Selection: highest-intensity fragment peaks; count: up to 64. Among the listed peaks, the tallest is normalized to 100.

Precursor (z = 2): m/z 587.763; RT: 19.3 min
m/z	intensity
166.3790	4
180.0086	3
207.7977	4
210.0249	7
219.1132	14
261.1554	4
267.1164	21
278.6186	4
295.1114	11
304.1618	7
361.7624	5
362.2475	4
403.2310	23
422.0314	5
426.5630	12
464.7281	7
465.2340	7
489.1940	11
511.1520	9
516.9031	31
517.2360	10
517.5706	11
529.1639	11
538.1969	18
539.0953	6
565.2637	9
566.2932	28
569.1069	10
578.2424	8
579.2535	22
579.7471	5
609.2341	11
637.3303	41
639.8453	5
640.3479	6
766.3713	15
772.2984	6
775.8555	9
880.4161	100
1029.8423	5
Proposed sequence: YMNEAYVER, 99%
PTMs: none
Chemical formula: C51H75N13O17S
Intensity explained: 57%
Cleavages seen: 6 of 8
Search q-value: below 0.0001
Order taken from the database: Y1-M2, E8-R9
Peak identities:
267.12 → a2
295.11 → b2
304.16 → y2
403.23 → y3
538.20 → b4
566.29 → y4
579.25 → precursor-NH3^2
609.23 → b5
637.33 → y5
766.37 → y6
772.30 → b6
880.42 → y7

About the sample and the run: The sample material stems from Staphylococcus aureus. The sample: strain: USA300 JE2; material: cells; medium: tryptic soy agar with 100 mM MgCl2; time: 24 h growth; extract: streptavidin enrichment of probe-labelled proteins. Proteolysis: trypsin. Spectra from LTQ Orbitrap, fragmentation method CID.